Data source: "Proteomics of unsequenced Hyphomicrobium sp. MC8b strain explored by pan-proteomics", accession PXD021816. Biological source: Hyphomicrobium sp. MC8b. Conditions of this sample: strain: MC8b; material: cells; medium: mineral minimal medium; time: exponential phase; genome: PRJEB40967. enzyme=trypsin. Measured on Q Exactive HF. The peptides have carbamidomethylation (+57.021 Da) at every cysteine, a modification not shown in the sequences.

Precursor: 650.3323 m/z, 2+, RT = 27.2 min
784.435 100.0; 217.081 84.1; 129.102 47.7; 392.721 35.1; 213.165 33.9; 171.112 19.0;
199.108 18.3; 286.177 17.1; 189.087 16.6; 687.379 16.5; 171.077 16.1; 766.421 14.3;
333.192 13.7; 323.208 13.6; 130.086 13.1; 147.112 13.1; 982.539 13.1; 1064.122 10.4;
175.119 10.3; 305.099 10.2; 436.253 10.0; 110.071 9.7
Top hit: TDTPTPPKEWK
Chance of being right: 0.99
Modified residues: none
Molecular formula: C59H90N14O19
Precursor mass error: -0.5 ppm
Explained intensity: 78%
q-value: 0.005
Protein: Succinate dehydrogenase iron-sulfur subunit (sdhB, N0BGM7)
Location: 145-155
Residues the ladder does not order: T1-D2, P4-T5, P7-E9
Annotated peaks: 129.102 y1-H2O; 130.086 y1-NH3; 147.112 y1; 171.112 int(TP-CO); 189.087 a2; 199.108 int(TP); 217.081 b2; 323.208 int(PPK); 333.192 y2; 392.721 y6++; 687.379 y5; 766.421 y6-H2O; 784.435 y6; 982.539 y8